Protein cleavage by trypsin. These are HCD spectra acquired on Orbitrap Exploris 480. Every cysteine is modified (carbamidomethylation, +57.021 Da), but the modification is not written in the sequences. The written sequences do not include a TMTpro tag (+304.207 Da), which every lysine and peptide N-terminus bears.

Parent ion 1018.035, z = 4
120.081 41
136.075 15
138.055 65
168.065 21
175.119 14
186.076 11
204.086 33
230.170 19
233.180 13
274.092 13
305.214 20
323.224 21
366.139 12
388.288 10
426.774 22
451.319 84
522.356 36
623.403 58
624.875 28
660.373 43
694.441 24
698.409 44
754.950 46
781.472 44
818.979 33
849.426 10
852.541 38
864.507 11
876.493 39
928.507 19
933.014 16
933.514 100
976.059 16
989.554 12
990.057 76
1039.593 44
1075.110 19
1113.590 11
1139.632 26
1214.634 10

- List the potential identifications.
  1. KDPEGLFLQDNIVAEFSVDETGQM(+15.99)SATAK - 99%

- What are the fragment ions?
  m/z 451.319: y1
m/z 522.356: y2
m/z 623.403: y3
m/z 694.441: y4
m/z 781.472: y5
m/z 928.507: y6
m/z 1113.590: y8
m/z 1214.634: y9
m/z 852.541: b2
m/z 426.774: b2++
m/z 624.875: b6++
m/z 698.409: b7++
m/z 754.950: b8++
m/z 818.979: b9++
m/z 876.493: b10++
m/z 933.514: b11++
m/z 990.057: b12++
m/z 1039.593: b13++
m/z 1075.110: b14++
m/z 1139.632: b15++
m/z 864.507: y6-CH4SO
m/z 120.081: imm(F)
m/z 305.214: intact tag

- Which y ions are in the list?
  y1, y2, y3, y4, y5, y6, y8 and y9.

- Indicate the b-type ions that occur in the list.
  b2, b6, b7, b8, b9, b10, b11, b12, b13, b14 and b15.